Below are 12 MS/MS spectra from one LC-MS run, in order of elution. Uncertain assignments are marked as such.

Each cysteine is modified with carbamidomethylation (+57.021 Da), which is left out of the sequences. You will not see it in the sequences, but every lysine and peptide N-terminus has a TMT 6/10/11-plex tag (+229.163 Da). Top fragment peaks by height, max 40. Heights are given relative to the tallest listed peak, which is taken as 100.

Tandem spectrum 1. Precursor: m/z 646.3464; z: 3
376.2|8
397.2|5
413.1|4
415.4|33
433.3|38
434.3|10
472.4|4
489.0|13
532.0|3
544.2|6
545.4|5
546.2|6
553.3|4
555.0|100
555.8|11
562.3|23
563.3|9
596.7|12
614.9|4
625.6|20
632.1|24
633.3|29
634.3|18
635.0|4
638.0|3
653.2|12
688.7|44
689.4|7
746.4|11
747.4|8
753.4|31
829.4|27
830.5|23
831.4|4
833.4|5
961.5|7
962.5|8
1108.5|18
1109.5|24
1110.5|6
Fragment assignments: y1 = 376.2, y2 = 433.3, y3 = 562.3, y4 = 633.3, y6 = 829.4, y6(2+) = 415.4, y7(2+) = 489.0, y9(2+) = 596.7, b5 = 746.4, b6 = 833.4, b7 = 961.5, b8 = 1108.5, b8(2+) = 555.0, b10(2+) = 653.2, b11(2+) = 688.7, b12(2+) = 753.4, b7-H2O(2+) = 472.4, y2 M+1 = 434.3, y3 M+1 = 563.3
Likeliest peptide: GVTCVSQM[+15.9949]PVAEGK
Posterior probability: 99%
Mods: oxidation on M8

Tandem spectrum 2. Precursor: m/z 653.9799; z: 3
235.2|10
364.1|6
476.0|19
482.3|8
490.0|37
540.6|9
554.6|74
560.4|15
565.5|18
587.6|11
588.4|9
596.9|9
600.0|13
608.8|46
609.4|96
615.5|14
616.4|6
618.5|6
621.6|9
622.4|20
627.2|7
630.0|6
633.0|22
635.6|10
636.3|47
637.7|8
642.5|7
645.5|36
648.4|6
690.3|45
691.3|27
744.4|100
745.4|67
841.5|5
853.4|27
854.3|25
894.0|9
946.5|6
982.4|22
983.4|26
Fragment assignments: y6 = 690.3, y7 = 853.4, y8 = 982.4, y9(2+) = 560.4, y10(2+) = 608.8, b3 = 615.5, b4 = 744.4, b5 = 841.5, b6(2+) = 490.0, b7(2+) = 554.6, b3 M+1 = 616.4
Likeliest peptide: AQWEPHEYPASMER
Posterior probability: 90%
Mods: only the fixed ones

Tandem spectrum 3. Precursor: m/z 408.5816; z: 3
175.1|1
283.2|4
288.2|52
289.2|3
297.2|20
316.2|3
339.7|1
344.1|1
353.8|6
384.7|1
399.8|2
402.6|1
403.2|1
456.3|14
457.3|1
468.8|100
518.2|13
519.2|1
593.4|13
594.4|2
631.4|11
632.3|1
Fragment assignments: y2 = 288.2, y4 = 518.2, y5 = 631.4, y5(2+) = 316.2, b2 = 456.3, b3 = 593.4, b3(2+) = 297.2, b4(2+) = 353.8, b6(2+) = 468.8, b2 M+1 = 457.3, y4 M+1 = 519.2, b3 M+1 = 594.4, y5 M+1 = 632.3
Likeliest peptide: ILHIDDIR
Posterior probability: 99%
Mods: only the fixed ones

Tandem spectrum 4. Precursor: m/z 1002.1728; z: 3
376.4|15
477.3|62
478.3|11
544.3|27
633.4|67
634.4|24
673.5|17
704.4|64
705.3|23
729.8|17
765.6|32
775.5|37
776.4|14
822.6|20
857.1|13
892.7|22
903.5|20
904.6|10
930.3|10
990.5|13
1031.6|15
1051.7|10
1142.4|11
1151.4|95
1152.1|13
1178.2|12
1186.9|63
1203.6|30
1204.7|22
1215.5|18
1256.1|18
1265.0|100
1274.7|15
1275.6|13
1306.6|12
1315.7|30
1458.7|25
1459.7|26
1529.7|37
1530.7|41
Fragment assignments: y1 = 376.4, y2 = 477.3, y4 = 633.4, y5 = 704.4, y6 = 775.5, y7 = 903.5, y9 = 1031.6, y11 = 1203.6, y12 = 1274.7, b3 = 544.3, b11 = 1458.7, b12 = 1529.7, b14(2+) = 822.6, b20(2+) = 1051.7, b23(2+) = 1186.9, b24(2+) = 1215.5, b25(2+) = 1265.0, b16-H2O(2+) = 892.7, b15-H2O(2+) or y18-H2O(2+) = 857.1, y23(2+) or b22(2+) = 1151.4, b25-H2O(2+) or b25-NH3(2+) = 1256.1, b26-H2O(2+) or b26-NH3(2+) = 1306.6, y2 M+1 = 478.3, y4 M+1 = 634.4, y5 M+1 = 705.3, y6 M+1 = 776.4, y7 M+1 = 904.6, y11 M+1 = 1204.7, y12 M+1 = 1275.6, b11 M+1 = 1459.7, b12 M+1 = 1530.7
Likeliest peptide: NTVCPEQSEALAGGSAGDGAQAAGVTK
Posterior probability: 99%
Mods: only the fixed ones

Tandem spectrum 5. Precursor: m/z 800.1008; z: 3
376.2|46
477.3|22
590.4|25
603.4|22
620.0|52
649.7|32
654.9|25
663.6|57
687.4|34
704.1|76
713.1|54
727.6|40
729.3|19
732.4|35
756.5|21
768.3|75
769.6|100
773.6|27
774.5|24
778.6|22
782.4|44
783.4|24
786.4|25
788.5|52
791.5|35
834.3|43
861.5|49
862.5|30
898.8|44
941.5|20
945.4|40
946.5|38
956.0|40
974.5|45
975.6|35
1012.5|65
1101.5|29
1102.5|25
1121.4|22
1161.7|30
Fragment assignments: y1 = 376.2, y3 = 603.4, y4 = 732.4, y5 = 861.5, y6 = 974.5, y9(2+) = 649.7, y11(2+) = 727.6, b6 = 945.4, b8 = 1101.5, b9(2+) = 620.0, b10(2+) = 663.6, b11(2+) = 713.1, b12(2+) = 769.6, b13(2+) = 834.3, b14(2+) = 898.8, y5 M+1 = 862.5, y6 M+1 = 975.6, b8 M+1 = 1102.5
Likeliest peptide: QLTEEDGVHSVIEENIK
Posterior probability: 99%
Mods: only the fixed ones

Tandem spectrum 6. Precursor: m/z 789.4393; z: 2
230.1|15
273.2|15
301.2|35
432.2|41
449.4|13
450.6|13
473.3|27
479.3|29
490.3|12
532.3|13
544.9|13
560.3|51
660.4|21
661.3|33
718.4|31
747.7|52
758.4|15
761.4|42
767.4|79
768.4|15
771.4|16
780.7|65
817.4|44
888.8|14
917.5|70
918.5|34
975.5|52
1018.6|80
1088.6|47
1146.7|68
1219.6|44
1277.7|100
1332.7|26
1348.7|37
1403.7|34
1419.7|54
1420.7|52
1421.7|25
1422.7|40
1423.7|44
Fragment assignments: y4 = 490.3, y6 = 660.4, y7 = 761.4, y9 = 917.5, y10 = 1018.6, y11 = 1146.7, y12 = 1277.7, b1 = 301.2, b2 = 432.2, b3 = 560.3, b4 = 661.3, b5 = 718.4, b6 = 817.4, b8 = 975.5, b9 = 1088.6, b10 = 1219.6, b11 = 1332.7, b12 = 1403.7, y4-NH3 = 473.3, a1 = 273.2, a3 = 532.3, precursor-H2O(2+) = 780.7
Likeliest peptide: AMQTGVTGIMIAR
Posterior probability: 99%
Mods: only the fixed ones

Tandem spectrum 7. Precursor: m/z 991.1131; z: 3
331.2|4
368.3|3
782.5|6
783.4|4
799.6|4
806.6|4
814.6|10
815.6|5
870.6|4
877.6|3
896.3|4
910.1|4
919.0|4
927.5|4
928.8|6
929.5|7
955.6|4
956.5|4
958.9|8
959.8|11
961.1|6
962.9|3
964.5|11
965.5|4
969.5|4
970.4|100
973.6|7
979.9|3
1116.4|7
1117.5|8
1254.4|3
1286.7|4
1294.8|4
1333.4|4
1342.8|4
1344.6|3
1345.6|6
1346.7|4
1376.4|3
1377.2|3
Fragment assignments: y2 = 331.2, y5(2+) = 368.3, y13(2+) = 814.6, b7 = 799.6, b8 = 870.6, b12 = 1344.6, a9 = 973.6
Likeliest peptide: GDVAGGLAMDIDNCSVM[+15.9949]AVDCEDRR
Posterior probability: 90%
Mods: oxidation on M17

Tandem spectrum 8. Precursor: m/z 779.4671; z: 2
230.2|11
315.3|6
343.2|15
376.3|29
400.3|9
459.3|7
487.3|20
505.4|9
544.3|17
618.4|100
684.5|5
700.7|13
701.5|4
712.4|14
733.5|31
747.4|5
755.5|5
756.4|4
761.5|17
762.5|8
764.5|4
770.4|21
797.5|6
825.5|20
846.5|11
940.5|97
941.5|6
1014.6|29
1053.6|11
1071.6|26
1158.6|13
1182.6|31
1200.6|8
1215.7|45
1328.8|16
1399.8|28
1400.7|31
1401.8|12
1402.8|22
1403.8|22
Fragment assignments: y1 = 376.3, y2 = 505.4, y3 = 618.4, y4 = 733.5, y5 = 846.5, y7 = 1014.6, y8 = 1071.6, y9 = 1158.6, y10 = 1215.7, b1 = 343.2, b2 = 400.3, b3 = 487.3, b4 = 544.3, b6 = 712.4, b7 = 825.5, b8 = 940.5, b9 = 1053.6, b10 = 1182.6, a1 = 315.3, a6 = 684.5, a7 = 797.5, precursor-H2O(2+) = 770.4, b8 M+1 = 941.5
Likeliest peptide: LGSGPAIDLEK
Posterior probability: 99%
Mods: only the fixed ones

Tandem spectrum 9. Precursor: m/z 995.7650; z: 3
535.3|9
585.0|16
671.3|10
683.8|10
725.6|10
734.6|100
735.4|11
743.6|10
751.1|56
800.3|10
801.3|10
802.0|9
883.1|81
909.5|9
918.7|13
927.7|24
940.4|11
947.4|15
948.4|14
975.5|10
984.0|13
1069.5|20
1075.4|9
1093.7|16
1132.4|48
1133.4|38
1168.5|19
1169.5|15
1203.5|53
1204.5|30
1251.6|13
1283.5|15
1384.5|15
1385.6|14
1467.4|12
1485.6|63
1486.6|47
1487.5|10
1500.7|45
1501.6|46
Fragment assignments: y6 = 671.3, y7 = 800.3, y8 = 947.4, y9 = 1075.4, y10 = 1132.4, y11 = 1203.5, y14 = 1500.7, y14(2+) = 751.1, y15(2+) = 801.3, y17(2+) = 909.5, b6 = 940.4, b7 = 1069.5, b7(2+) = 535.3, b8 = 1168.5, b8(2+) = 585.0, b9 = 1283.5, b10 = 1384.5, b11 = 1485.6, b15(2+) = 927.7, b18(2+) = 1093.7, b14-H2O(2+) = 883.1, y10 M+1 = 1133.4, b8 M+1 = 1169.5, y11 M+1 = 1204.5, b10 M+1 = 1385.6, b11 M+1 = 1486.6, y14 M+1 = 1501.6
Likeliest peptide: DYEDGMEVDTTPTVAGQFEDADVDH
Posterior probability: 99%
Mods: only the fixed ones

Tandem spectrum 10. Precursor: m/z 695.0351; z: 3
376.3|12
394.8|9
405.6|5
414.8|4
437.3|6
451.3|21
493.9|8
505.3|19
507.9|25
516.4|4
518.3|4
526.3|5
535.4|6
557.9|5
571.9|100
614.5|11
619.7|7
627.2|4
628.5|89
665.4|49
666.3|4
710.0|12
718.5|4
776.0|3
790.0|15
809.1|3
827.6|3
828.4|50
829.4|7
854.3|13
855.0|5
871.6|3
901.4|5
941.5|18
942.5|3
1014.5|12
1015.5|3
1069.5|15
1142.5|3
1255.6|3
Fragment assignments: y1 = 376.3, y2 = 505.3, y3 = 665.4, y4 = 828.4, y4(2+) = 414.8, y5 = 941.5, y6 = 1069.5, y6(2+) = 535.4, b4(2+) = 394.8, b5 = 901.4, b5(2+) = 451.3, b6 = 1014.5, b6(2+) = 507.9, b7 = 1142.5, b7(2+) = 571.9, b8 = 1255.6, b8(2+) = 628.5, b9(2+) = 710.0, b10(2+) = 790.0, y6-H2O(2+) = 526.3, b11(2+) or y11(2+) = 854.3, y3 M+1 = 666.3, y4 M+1 = 829.4, y5 M+1 = 942.5, b6 M+1 = 1015.5
Likeliest peptide: FHNCLIQLYCEK
Posterior probability: 99%
Mods: only the fixed ones

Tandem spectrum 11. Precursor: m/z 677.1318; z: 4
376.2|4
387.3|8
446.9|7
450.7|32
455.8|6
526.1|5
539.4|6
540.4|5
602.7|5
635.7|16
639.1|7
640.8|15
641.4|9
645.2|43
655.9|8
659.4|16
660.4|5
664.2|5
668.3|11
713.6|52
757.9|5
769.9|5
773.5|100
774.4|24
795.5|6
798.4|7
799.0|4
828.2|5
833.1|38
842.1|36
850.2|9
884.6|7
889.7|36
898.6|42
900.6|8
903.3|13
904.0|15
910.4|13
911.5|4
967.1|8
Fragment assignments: y7 = 773.5, y7(2+) = 387.3, y8 = 910.4, y8(2+) = 455.8, y12(2+) = 640.8, y17(2+) = 903.3, b4 = 900.6, b4(2+) = 450.7, b8(2+) = 655.9, b9(2+) = 713.6, b10(2+) = 769.9, b12(2+) = 842.1, b13(2+) = 898.6, b14(2+) = 967.1, b14(3+) = 645.2, y6-NH3 = 659.4, b12-H2O(2+) = 833.1, b13-H2O(2+) = 889.7, y6-NH3 M+1 = 660.4, y7 M+1 = 774.4, y8 M+1 = 911.5
Likeliest peptide: SKPEPPSEDLGSLHPGALLFR
Posterior probability: 99%
Mods: only the fixed ones

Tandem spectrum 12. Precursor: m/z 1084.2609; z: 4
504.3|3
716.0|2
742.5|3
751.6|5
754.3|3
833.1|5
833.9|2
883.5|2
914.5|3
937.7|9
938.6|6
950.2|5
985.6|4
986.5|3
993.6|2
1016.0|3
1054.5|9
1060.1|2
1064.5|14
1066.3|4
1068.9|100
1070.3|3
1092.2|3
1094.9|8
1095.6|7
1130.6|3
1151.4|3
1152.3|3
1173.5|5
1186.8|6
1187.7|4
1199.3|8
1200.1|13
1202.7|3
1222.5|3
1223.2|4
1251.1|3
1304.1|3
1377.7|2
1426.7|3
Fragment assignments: y2 = 504.3, y4 = 754.3, y5 = 883.5, b19(2+) = 1199.3, b7-NH3 = 1054.5
Likeliest peptide: TFDESDFDDEAYYAALGTRPPINM[+15.9949]EELDESYQK
Posterior probability: 60%

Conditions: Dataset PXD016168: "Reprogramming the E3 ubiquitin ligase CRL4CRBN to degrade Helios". The sample material stems from Homo sapiens. Conditions of this sample: run type: fraction series; strain: Jurkat; material: cells; health: T-cell acute lymphoblastic leukemia cell line; time: 4 hours; tmt channels: vehicle (DMSO) x3, ALV1 1 µM, ALV2 1 µM; fraction: 1. The digestion used trypsin. Run on Orbitrap Fusion Lumos, fragmented with CID. MS2 resolution: low (0.5 m/z tolerance).